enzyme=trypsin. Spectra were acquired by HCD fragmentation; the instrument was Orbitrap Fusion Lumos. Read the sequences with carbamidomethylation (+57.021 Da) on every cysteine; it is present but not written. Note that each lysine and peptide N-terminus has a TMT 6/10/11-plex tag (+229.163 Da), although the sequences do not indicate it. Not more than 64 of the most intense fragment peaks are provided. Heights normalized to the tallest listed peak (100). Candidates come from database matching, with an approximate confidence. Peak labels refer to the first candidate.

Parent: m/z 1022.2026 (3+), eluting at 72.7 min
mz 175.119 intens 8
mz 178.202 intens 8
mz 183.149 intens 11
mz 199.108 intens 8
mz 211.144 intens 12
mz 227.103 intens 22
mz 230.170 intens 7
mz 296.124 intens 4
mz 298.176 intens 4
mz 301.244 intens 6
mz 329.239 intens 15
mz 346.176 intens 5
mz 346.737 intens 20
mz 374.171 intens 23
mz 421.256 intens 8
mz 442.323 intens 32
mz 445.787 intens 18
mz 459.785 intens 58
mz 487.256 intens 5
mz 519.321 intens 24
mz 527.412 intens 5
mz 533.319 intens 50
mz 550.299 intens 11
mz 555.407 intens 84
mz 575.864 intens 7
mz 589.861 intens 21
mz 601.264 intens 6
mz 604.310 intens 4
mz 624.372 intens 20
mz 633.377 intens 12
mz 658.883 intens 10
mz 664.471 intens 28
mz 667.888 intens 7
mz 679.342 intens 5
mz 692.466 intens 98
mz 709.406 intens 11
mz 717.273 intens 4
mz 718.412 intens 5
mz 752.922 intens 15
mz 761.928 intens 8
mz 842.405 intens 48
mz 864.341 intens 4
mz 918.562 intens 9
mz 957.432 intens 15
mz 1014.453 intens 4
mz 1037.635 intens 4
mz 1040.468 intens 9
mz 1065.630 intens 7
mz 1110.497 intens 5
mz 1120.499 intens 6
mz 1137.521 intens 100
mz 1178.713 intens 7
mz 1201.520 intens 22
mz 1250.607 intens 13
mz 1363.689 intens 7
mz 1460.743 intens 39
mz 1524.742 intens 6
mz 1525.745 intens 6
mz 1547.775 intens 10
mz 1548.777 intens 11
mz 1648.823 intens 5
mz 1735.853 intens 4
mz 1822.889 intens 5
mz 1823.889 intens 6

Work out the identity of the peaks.
175.12 y1, 421.26 y3, 550.30 y4, 679.34 y5, 842.41 y6, 957.43 y7, 1201.52 y9, 601.26 y9++, 1524.74 y12, 329.24 b1, 442.32 b2, 555.41 b3, 692.47 b4, 346.74 b4++, 918.56 b6, 459.79 b6++, 1065.63 b7, 533.32 b7++, 1178.71 b8, 589.86 b8++, 633.38 b9++, 1040.47 y8-CH4SO, 1137.52 y9-CH4SO, 1250.61 y10-CH4SO, 1363.69 y11-CH4SO, 1460.74 y12-CH4SO, 1547.78 y13-CH4SO, 1648.82 y14-CH4SO, 1735.85 y15-CH4SO, 1822.89 y16-CH4SO, 624.37 b9-H2O++, 667.89 b10-H2O++, 718.41 b11-H2O++, 761.93 b12-H2O++, 301.24 a1, 527.41 a3, 664.47 a4, 1037.64 a7, 183.15 int(PL-CO), 199.11 int(PE-CO), 211.14 int(PL), 227.10 int(PE), 298.18 int(SPL), 374.17 int(PEF), 487.26 int(PEFL), 230.17 tag ion, 1525.75 y12 isotope, 1548.78 y13-CH4SO isotope, 1823.89 y16-CH4SO isotope

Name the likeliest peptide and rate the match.
VILHPEFLSSTSPLLPM(+15.99)DYEEFVR 99%

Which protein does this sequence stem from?
Glycogen [starch] synthase, liver (Gys2, Q8VCB3), residues 475 to 498.

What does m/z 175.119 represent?
At m/z 175.119 the ion is y1, which denotes the last residue (R), charge 1+.

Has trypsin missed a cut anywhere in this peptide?
Zero.